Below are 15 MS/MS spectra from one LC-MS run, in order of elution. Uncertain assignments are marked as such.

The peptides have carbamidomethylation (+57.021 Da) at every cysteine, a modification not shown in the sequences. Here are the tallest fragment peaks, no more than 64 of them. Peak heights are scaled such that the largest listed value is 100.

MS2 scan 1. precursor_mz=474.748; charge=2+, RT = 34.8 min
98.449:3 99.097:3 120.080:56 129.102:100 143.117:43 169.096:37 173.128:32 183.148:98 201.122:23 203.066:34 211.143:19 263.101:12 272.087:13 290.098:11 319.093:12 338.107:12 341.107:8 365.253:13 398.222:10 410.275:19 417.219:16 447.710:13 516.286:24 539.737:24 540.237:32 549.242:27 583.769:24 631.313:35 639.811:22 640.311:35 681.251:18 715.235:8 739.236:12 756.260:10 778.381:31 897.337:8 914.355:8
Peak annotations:
mz,ion
417.219,y3
516.286,y4
631.313,y5
778.381,y6
143.117,a2
120.080,imm F
Ranking:
- GLFDVQNR	very high
Calculated mass: 947.4825 Da | Bonds covered: 4 of 7 | Organism: Mycolicibacterium smegmatis

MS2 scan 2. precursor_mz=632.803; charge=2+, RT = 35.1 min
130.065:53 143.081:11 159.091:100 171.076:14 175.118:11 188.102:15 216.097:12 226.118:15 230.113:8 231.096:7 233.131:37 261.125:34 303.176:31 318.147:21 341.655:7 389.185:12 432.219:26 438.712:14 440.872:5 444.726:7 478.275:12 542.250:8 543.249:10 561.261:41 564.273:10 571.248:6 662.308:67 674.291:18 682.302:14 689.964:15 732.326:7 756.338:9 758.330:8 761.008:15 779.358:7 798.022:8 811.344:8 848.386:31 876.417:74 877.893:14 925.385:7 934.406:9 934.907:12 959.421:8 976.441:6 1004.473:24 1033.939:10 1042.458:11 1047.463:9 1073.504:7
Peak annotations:
mz,ion
175.118,y1
478.275,y4
779.358,y7
876.417,y8
438.712,y8^2+
1004.473,y10
261.125,b2
318.147,b3
389.185,b4
233.131,a2
226.118,int. GAP
Ranking:
- M[Oxidation]LGAPGEDGVFR	very high
Calculated mass: 1263.5918 Da | Bonds covered: 6 of 11 | Organism: Mycolicibacterium smegmatis
Probably mixed in: NTDELRENWNESHRWDPQWTEEQR (5+, m/z 631.89): b2 216.097, y2 303.176, y3 432.219, y4 561.261, y5 662.308, y6 848.386, y7 976.441

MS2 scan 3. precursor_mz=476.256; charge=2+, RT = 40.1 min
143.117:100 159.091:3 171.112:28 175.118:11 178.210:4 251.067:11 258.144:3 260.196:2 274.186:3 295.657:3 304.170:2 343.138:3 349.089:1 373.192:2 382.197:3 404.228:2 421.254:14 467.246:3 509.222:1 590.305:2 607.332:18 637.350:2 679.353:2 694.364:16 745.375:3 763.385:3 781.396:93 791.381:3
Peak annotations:
mz,ion
175.118,y1
274.186,y2
421.254,y3
607.332,y4
304.170,y4^2+
694.364,y5
781.396,y6
171.112,b2
258.144,b3
404.228,y3-17
590.305,y4-17
295.657,y4-17^2+
763.385,y6-18
382.197,y6-18^2+
143.117,a2
467.246,precursor-18^2+
159.091,imm W
Ranking:
- AVSSWFVR	very high
Calculated mass: 950.4974 Da | Bonds covered: 6 of 7 | Organism: Mycolicibacterium smegmatis

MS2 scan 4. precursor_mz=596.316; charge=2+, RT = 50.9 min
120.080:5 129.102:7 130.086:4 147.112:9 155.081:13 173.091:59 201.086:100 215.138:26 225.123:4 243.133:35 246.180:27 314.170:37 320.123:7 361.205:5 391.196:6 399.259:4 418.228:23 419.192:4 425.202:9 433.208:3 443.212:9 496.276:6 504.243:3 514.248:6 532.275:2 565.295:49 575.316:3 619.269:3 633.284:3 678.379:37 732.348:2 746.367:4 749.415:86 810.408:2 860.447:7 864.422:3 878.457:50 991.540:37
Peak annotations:
mz,ion
147.112,y1
246.180,y2
361.205,y3
418.228,y4
565.295,y5
678.379,y6
749.415,y7
878.457,y8
991.540,y9
496.276,y9^2+
201.086,b2
314.170,b3
443.212,b4
514.248,b5
129.102,y1-18
130.086,y1-17
860.447,y8-18
425.202,b4-18
173.091,a2
215.138,int. EL-28
225.123,int. EL-18
243.133,int. EL
320.123,int. FGD
419.192,int. FGDV
433.208,int. IFGD
120.080,imm F
Ranking:
- AELEAIFGDVK	very high
Calculated mass: 1190.6183 Da | Bonds covered: 9 of 10 | Organism: Mycolicibacterium smegmatis

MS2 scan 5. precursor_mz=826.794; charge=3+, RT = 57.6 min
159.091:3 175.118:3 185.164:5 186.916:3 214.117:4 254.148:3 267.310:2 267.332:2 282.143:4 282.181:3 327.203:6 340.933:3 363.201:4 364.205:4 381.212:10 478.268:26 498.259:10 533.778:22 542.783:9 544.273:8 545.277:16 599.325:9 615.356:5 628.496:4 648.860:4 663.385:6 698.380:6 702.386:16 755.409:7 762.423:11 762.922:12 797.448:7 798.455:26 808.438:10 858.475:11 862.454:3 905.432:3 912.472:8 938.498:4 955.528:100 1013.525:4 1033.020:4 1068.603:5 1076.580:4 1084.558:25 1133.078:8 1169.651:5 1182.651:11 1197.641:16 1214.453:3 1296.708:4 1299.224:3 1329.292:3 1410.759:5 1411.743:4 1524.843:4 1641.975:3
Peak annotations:
mz,ion
175.118,y1
615.356,y7
702.386,y8
858.475,y10
955.528,y11
478.268,y11^2+
1068.603,y12
1182.651,y13
698.380,b6
797.448,b7
912.472,b8
1013.525,b9
1084.558,b10
542.783,b10^2+
1197.641,b11
599.325,b11^2+
1296.708,b12
648.860,b12^2+
1410.759,b13
762.423,b14^2+
938.498,y11-17
498.259,b9-18^2+
533.778,b10-18^2+
1169.651,a11
214.117,int. VN
254.148,int. PGV
327.203,int. LVN
762.922,b14^2+ isotope
Ranking:
- RIELGEVDTALVNLPGVSAGAAAVR	very high
Calculated mass: 2477.3602 Da | Bonds covered: 13 of 24 | Organism: Mycolicibacterium smegmatis

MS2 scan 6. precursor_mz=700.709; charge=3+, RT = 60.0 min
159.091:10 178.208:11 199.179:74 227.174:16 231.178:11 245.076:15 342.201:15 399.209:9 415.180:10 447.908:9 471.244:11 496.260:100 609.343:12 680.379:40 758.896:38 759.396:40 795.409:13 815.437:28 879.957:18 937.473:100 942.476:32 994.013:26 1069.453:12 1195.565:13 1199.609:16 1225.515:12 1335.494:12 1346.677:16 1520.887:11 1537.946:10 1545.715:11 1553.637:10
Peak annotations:
mz,ion
399.209,y3
496.260,y4
609.343,y5
680.379,y6
795.409,y7
942.476,y8
1199.609,y10
1346.677,y11
758.896,y13^2+
815.437,y14^2+
879.957,y15^2+
937.473,y16^2+
994.013,y17^2+
227.174,b2
342.201,b3
471.244,b4
199.179,a2
245.076,int. DE
415.180,int. DELG
759.396,y13^2+ isotope
Ranking:
- LLDELGLFEKFDALPHSR	very high
Calculated mass: 2099.1051 Da | Bonds covered: 13 of 17 | Organism: Mycolicibacterium smegmatis

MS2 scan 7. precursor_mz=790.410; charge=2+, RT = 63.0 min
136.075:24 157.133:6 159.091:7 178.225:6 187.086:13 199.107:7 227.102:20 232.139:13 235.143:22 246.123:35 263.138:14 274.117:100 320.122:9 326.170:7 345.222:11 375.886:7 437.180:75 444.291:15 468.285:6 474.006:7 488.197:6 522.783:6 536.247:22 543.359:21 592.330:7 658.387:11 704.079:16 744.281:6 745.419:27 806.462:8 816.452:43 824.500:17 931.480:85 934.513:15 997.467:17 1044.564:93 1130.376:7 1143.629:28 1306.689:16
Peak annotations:
mz,ion
232.139,y2
345.222,y3
444.291,y4
543.359,y5
658.387,y6
745.419,y7
816.452,y8
931.480,y9
1044.564,y10
522.783,y10^2+
1143.629,y11
1306.689,y12
274.117,b2
437.180,b3
536.247,b4
246.123,a2
235.143,int. YV-28
263.138,int. YV
136.075,imm Y
159.091,imm W
Ranking:
- SWYVIDASDVVLGR	very high
Calculated mass: 1578.8042 Da | Bonds covered: 11 of 13 | Organism: Mycolicibacterium smegmatis

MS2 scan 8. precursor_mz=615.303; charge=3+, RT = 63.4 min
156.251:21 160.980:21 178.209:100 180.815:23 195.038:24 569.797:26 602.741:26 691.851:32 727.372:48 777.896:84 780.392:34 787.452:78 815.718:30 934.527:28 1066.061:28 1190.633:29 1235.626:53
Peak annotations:
mz,ion
787.452,y6
934.527,y7
1235.626,y9
691.851,y10^2+
727.372,y11^2+
777.896,y12^2+
Ranking:
- ASMTAFDWFAWRLNK	high
Calculated mass: 1842.8876 Da | Bonds covered: 6 of 14 | Organism: Mycolicibacterium smegmatis

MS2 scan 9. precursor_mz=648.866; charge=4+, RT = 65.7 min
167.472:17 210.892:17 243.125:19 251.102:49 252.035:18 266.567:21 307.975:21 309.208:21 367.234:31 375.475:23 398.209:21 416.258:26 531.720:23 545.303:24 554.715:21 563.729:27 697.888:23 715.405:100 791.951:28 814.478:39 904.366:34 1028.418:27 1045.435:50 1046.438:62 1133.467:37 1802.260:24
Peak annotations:
mz,ion
416.258,y4
545.303,y5
715.405,y7
814.478,y8
697.888,y15^2+
Ranking:
- KVSPLAVQMIMPNGAAAVVGLELGAR	low

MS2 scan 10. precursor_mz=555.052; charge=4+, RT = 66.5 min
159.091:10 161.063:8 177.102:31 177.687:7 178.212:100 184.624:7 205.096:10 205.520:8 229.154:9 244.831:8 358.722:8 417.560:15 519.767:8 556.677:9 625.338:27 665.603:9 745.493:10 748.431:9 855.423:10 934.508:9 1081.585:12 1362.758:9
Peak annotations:
mz,ion
748.431,y6
934.508,y7
1081.585,y8
625.338,y10^2+
205.096,b2
177.102,a2
159.091,imm W
Ranking:
- GFLFEKVFPAFWQFKPTK	high
Calculated mass: 2216.1823 Da | Bonds covered: 5 of 17 | Organism: Mycolicibacterium smegmatis

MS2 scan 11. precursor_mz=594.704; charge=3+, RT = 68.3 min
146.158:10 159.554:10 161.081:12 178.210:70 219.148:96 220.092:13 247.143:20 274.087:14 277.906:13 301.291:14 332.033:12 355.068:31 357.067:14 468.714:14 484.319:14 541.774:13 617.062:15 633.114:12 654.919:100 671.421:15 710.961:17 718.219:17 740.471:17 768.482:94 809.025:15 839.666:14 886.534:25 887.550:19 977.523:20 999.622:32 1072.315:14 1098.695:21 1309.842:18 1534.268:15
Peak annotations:
mz,ion
886.534,y8
999.622,y9
1098.695,y10
654.919,y12^2+
768.482,y15^2+
247.143,b2
1309.842,b13
740.471,b15^2+
809.025,y16-18^2+
219.148,a2
Ranking:
- FVGGLPIVLATKLLGQR	high
Calculated mass: 1781.0927 Da | Bonds covered: 7 of 16 | Organism: Mycolicibacterium smegmatis

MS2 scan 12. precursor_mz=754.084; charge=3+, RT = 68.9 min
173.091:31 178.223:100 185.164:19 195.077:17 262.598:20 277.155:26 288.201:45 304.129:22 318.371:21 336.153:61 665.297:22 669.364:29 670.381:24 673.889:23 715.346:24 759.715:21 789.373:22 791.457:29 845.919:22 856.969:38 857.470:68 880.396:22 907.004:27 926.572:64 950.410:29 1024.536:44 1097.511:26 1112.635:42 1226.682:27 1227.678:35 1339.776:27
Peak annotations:
mz,ion
926.572,y8
1112.635,y10
1226.682,y11
1339.776,y12
670.381,y12^2+
791.457,y14^2+
856.969,y15^2+
173.091,b2
336.153,b3
857.470,y15^2+ isotope
1227.678,y11 isotope
Ranking:
- TAYLVMELINGEPLNSVLKR	high
Calculated mass: 2259.2297 Da | Bonds covered: 8 of 19 | Organism: Mycolicibacterium smegmatis

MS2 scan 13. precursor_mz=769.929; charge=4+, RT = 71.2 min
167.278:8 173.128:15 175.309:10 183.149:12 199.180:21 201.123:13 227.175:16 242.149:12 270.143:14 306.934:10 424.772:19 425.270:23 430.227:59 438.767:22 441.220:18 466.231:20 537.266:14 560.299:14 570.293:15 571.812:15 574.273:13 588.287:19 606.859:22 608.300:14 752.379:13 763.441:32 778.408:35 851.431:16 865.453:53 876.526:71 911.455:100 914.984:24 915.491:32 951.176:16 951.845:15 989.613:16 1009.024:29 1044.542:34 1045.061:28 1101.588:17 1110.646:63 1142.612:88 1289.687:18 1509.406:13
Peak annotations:
mz,ion
466.231,y4
537.266,y5
608.300,y6
778.408,y8
1142.612,y12
571.812,y12^2+
1289.687,y13
865.453,y17^2+
914.984,y18^2+
1009.024,y20^2+
1044.542,y21^2+
227.175,b2
763.441,b7
876.526,b8
438.767,b8^2+
989.613,b9
199.180,a2
173.128,int. TV-28
201.123,int. TV
242.149,int. GLA
441.220,int. FGVH
915.491,y18^2+ isotope
Ranking:
- LLAPRDPILASTVFGVHFPGPLGLAAGFDK	high
Calculated mass: 3075.6910 Da | Bonds covered: 13 of 29 | Organism: Mycolicibacterium smegmatis

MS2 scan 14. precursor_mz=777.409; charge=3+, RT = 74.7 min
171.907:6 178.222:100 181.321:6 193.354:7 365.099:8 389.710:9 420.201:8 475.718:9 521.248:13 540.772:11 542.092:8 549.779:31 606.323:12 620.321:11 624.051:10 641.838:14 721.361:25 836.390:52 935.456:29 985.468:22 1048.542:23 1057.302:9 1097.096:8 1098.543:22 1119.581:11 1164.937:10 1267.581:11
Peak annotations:
mz,ion
420.201,y3
521.248,y4
620.321,y5
721.361,y6
836.390,y7
935.456,y8
1048.542,y9
1119.581,y10
985.468,b9
1098.543,b10
549.779,b10^2+
606.323,b11^2+
641.838,b12^2+
540.772,b10-18^2+
Ranking:
- TDRQQDAGLLLALVDTVTMNR	very high
Calculated mass: 2329.2060 Da | Bonds covered: 10 of 20 | Organism: Mycolicibacterium smegmatis

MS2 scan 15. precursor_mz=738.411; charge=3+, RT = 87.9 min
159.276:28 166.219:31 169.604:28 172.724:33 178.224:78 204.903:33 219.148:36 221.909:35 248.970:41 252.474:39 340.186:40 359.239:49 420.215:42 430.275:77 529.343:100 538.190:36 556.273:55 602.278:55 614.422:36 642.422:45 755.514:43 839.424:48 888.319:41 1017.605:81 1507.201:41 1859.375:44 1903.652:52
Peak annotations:
mz,ion
359.239,y3
430.275,y4
529.343,y5
642.422,y6
755.514,y7
1017.605,y9
556.273,b5
839.424,b8-18
340.186,int. PLE
602.278,int. PLEFD
Ranking:
- QGEQISLTPLEFDLLVALAR	high
Calculated mass: 2212.2103 Da | Bonds covered: 7 of 19 | Organism: Mycolicibacterium smegmatis

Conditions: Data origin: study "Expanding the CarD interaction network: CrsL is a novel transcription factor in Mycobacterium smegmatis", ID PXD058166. The sample analysed here came from Mycolicibacterium smegmatis. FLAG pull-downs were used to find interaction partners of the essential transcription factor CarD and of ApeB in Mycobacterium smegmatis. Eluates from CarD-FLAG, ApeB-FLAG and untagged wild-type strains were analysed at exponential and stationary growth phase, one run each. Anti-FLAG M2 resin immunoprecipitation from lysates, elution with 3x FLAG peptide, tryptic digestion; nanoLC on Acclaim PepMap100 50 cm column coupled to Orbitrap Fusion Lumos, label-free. Conditions of this sample: material: cells; genotype: ApeB-FLAG; treatment: anhydrotetracycline induction; dose: 10 ng/mL anhydrotetracycline; time: stationary phase (24 h); medium: Middlebrook 7H9 with 0.2% glycerol and 0.05% Tween 80; extract: anti-FLAG immunoprecipitation eluate. The protein sample was treated with trypsin for digestion. Which instrument and fragmentation? Orbitrap Fusion Lumos and HCD.